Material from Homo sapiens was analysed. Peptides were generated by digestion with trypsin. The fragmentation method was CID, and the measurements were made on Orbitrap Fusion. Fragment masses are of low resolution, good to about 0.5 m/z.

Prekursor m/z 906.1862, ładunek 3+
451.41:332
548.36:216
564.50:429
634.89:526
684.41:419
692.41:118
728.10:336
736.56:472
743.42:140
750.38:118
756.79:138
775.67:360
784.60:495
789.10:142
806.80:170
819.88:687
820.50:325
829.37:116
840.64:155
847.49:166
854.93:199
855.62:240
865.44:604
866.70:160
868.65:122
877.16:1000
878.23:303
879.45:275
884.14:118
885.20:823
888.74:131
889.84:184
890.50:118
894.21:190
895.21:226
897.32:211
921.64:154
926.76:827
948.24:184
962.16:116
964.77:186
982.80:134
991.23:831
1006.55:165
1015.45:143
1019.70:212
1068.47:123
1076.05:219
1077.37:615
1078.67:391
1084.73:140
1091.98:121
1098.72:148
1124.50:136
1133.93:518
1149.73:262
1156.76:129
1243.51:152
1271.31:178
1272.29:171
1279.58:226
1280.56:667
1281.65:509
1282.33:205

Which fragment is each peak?
| m/z | ion |
|---|---|
| 451.41 | y1 +K(tmtpro) |
| 564.50 | y2 +L |
| 736.56 | y4 +GD |
| 865.44 | y5 +E |
| 964.77 | y6 +V |
| 1078.67 | y7 +N |
| 1149.73 | y8 +A |
| 868.65 | b2 +(tmtpro)-MK(tmtpro) |
| 634.89 | b6(2+) |
| 684.41 | b7(2+) +V |
| 728.10 | b8(2+) +S |
| 784.60 | b9(2+) +L |
| 819.88 | b10(2+) +A |
| 877.16 | b11(2+) +N |
| 926.76 | b12(2+) +V |
| 991.23 | b13(2+) +E |
| 1019.70 | b14(2+) +G |
| 1077.37 | b15(2+) +D |
| 1133.93 | b16(2+) +L |
| 775.67 | b9-18(2+) |
| 840.64 | a2 |

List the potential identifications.
(tmtpro)-MK(tmtpro)GEVDVSLANVEGDLK(tmtpro)
Estimated confidence: high

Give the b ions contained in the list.
b2, b6, b7, b8, b9, b10, b11, b12, b13, b14, b15 and b16.

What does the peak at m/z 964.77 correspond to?
The ion observed at m/z 964.77 is y6. It represents the last 6 residues (VEGDLK), charge 1+.

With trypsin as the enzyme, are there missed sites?
1 (after K2).

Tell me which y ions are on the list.
y1, y2, y4, y5, y6, y7 and y8.